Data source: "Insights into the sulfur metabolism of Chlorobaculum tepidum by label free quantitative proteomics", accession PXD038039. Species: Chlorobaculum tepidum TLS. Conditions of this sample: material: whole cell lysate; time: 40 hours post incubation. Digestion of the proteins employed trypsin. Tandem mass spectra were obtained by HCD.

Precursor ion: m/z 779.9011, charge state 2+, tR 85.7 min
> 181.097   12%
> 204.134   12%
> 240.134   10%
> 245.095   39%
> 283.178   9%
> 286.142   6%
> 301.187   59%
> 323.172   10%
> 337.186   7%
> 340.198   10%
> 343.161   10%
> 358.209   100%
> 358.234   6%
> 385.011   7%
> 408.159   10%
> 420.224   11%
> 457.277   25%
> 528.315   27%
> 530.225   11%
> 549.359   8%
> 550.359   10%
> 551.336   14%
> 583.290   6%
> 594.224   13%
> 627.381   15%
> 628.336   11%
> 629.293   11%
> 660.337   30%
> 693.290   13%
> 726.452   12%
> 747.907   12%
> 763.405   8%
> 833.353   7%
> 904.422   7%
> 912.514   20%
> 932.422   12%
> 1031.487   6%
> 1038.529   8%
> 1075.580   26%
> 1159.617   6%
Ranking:
  (-18.01)-EKPM(+15.99)YGEVVAVGPGK, probability 70%
Neutral mass: 1557.788 Da
Peak annotations: y4 = 358.209, y3 = 301.187, int(PM(+15.99)) = 245.095, y13++ = 660.337, y6 = 528.315, y11 = 1075.580, y5 = 457.277, y10 = 912.514, y7 = 627.381, int(PM(+15.99)YGE) = 594.224, int(PM(+15.99)YGEV) = 693.290, y2 = 204.134, b8 = 932.422, y8 = 726.452, b4-CH4SO = 420.224, y13-CH4SO++ = 628.336, int(PM(+15.99)Y) = 408.159, y4-H2O = 340.198, b2 = 240.134, y3-H2O = 283.178, b10-CH4SO = 1038.529, a8 = 904.422, b3 = 337.186, b7 = 833.353, b5-CH4SO = 583.290, int(GEV) = 286.142, b9 = 1031.487